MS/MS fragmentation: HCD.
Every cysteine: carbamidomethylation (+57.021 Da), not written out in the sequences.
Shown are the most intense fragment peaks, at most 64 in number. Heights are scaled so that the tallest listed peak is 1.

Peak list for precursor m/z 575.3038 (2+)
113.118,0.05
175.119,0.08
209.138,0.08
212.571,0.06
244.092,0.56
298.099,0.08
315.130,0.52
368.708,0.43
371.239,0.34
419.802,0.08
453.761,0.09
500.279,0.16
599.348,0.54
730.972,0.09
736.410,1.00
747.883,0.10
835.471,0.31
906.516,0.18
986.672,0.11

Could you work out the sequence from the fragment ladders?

Neutral mass 1148.593 Da (precursor m/z 575.3038, 2+).

y series read C-terminus first; origin at water plus a proton (19.018):
y1 175.119: +156.101 = R
y3 371.239: +196.120 = a gap that may be P + V (this step gives no order)
y4 500.279: +129.040 = E
y5 599.348: +99.069 = V
y6 736.410: +137.062 = H
y7 835.471: +99.061 = V
y8 906.516: +71.045 = A
Subtract the last y ion from the whole peptide (MH+): 243.08 = a gap that may be D + Q, or E + N, or G + W (this step gives no order)

b series read N-terminus first; origin at a proton (1.007):
b2 244.092: +243.085 = a gap that may be D + Q, or E + N, or G + W (this step gives no order)
b3 315.130: +71.038 = A

Reading, N- to C-terminus: {243.085}AVHVE{196.120}R (unresolved stretches are given as masses).

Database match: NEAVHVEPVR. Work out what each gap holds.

243.085 Da is NE, whose residues add up to 243.086.
196.120 Da is PV, whose residues add up to 196.121.
The whole peptide comes to 1148.594 Da, against 1148.593 measured.

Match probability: 99%
Peak assignments: 175.119 = y1, 244.092 = b2, 315.130 = b3, 368.708 = y6++, 371.239 = y3, 453.761 = y8++, 500.279 = y4, 599.348 = y5, 736.410 = y6, 835.471 = y7, 906.516 = y8